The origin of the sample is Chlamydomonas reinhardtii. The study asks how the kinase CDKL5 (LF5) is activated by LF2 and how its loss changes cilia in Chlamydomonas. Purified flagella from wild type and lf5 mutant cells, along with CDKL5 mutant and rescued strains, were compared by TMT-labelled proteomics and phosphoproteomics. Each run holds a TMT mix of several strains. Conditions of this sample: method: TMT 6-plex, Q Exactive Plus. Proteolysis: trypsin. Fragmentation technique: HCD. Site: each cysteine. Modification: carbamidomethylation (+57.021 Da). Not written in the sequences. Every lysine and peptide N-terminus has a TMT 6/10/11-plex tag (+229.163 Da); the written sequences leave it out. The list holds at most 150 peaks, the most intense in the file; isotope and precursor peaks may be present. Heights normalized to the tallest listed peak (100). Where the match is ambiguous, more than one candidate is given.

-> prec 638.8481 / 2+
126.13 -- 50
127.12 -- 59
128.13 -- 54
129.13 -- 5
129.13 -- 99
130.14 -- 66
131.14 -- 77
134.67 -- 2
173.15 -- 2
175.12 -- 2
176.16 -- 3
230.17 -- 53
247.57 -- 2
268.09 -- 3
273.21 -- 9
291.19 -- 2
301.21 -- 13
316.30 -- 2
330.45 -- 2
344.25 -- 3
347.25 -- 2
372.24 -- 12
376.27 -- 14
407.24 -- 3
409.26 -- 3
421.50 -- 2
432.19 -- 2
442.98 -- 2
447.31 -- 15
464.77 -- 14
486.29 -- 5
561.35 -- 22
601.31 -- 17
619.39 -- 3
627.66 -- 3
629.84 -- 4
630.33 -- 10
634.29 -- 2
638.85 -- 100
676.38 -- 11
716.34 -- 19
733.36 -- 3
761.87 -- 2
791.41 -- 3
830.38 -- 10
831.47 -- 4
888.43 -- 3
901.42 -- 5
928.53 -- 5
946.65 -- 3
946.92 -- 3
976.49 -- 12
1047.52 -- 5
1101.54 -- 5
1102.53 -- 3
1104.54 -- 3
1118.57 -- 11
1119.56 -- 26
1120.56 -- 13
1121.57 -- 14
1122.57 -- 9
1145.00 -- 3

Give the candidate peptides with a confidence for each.
AANDDNAK
Estimated confidence: firm

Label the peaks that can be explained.
638.85 [p++], 129.13 [reporter ion], 131.14 [reporter ion], 130.14 [reporter ion], 127.12 [reporter ion], 128.13 [reporter ion], 230.17 [cleaved tag], 126.13 [reporter ion], 561.35 [y3], 716.34 [b5], 601.31 [b4], 447.31 [y2], 376.27 [y1], 301.21 [b1], 976.49 [y7], 372.24 [b2], 676.38 [y4], 830.38 [b6], 630.33 [p-NH3++], 273.21 [a1], 486.29 [b3], 129.13 [reporter ion], 901.42 [b7], 629.84 [p-H2O++], 791.41 [y5], 888.43 [y6-NH3], 344.25 [a2]